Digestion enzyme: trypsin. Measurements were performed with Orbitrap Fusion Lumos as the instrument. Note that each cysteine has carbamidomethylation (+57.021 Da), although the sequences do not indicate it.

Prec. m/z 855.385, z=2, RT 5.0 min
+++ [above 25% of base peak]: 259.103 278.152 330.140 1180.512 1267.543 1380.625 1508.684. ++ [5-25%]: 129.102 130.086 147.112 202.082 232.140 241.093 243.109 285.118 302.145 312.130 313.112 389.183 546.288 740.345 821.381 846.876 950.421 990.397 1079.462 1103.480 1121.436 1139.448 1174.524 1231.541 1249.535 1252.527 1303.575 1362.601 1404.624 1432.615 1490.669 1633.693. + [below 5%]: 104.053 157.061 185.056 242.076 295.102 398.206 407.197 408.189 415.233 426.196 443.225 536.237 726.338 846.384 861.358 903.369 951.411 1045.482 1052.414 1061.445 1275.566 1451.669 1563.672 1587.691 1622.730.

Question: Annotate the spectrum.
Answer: y1 +K at 147.112 | y2 +M at 278.152 | y3 +E at 407.197 | y4 +E at 536.237 | y6 +RE at 821.381 | y7 +E at 950.421 | y8 +E at 1079.462 | y9 +T at 1180.512 | y10 +S at 1267.543 | y11 +L at 1380.625 | y12 +A at 1451.669 | y12(2+) at 726.338 | y13 +G at 1508.684 | y14 +N at 1622.730 | b2 +SN at 202.082 | b3 +G at 259.103 | b4 +A at 330.140 | b5 +L at 443.225 | b10 at 1045.482 | b11 +E at 1174.524 | b12 +E at 1303.575 | b13 +E at 1432.615 | y1-H2O at 129.102 | y1-NH3 at 130.086 | y3-H2O at 389.183 | y8-H2O at 1061.445 | y10-H2O at 1249.535 | y13-H2O at 1490.669 | b2-NH3 at 185.056 | b3-H2O at 241.093 | b3-NH3 at 242.076 | b4-H2O at 312.130 | b4-NH3 at 313.112 | b5-NH3 at 426.196 | a4 at 302.145 | a13 at 1404.624 | p-H2O(2+) at 846.384 | p-NH3(2+) at 846.876 | internal NGA at 243.109 | immonium M at 104.053

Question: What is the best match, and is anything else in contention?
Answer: SNGALSTEEREEEMK
Confidence: 0.99

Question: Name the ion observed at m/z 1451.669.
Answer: At m/z 1451.669: y12, corresponding to the last 12 residues (ALSTEEREEEMK), charge 1+.

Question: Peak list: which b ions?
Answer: b2, b3, b4, b5, b10, b11, b12 and b13.